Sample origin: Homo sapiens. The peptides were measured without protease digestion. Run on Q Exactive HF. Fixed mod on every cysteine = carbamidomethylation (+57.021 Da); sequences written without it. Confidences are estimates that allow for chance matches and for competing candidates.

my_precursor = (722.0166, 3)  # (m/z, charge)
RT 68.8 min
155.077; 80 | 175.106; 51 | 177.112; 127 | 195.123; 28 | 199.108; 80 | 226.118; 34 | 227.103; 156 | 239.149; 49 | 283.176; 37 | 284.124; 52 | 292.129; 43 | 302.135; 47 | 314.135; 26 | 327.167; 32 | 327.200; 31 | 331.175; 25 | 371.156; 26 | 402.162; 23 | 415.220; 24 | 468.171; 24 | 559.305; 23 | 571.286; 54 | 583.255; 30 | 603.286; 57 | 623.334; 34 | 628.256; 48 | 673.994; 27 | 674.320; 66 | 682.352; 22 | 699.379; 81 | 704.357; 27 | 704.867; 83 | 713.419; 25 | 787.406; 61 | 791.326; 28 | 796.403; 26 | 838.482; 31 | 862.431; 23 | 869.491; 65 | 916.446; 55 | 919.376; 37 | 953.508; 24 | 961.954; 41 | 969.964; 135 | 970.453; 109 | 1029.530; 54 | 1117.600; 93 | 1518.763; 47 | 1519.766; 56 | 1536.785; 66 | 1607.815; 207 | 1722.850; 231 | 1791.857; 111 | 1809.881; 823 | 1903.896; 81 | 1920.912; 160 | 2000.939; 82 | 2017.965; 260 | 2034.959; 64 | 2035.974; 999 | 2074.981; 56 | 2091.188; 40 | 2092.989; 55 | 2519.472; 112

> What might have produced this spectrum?
AGPESDAQYQFTGIKKYFN - 99%

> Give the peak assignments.
199.108 (int(PE-CO)); 226.118 (b3); 227.103 (int(PE)); 284.124 (int(GPE)); 292.129 (int(QY)); 314.135 (int(PES)); 371.156 (int(GPES)); 402.162 (int(SDAQ)); 559.305 (y9(2+)); 571.286 (y4); 623.334 (y10(2+)); 628.256 (b7); 682.352 (y5-NH3); 699.379 (y5); 704.867 (y11(2+)); 869.491 (y7); 919.376 (b9); 953.508 (y8-NH3); 969.964 (y16(2+)); 1117.600 (y9); 1518.763 (y12-H2O); 1519.766 (y12-NH3); 1536.785 (y12); 1607.815 (y13); 1722.850 (y14); 1791.857 (y15-H2O); 1809.881 (y15); 1920.912 (y16-H2O); 2017.965 (y17-H2O); 2035.974 (y17); 2074.981 (y18-H2O); 2092.989 (y18)

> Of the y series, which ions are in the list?
y4, y5, y7, y9, y10, y11, y12, y13, y14, y15, y16, y17 and y18.

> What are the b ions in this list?
b3, b7 and b9.

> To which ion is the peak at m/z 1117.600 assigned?
The ion y9 gives the peak at m/z 1117.600; it corresponds to the last 9 residues (FTGIKKYFN), charge 1+.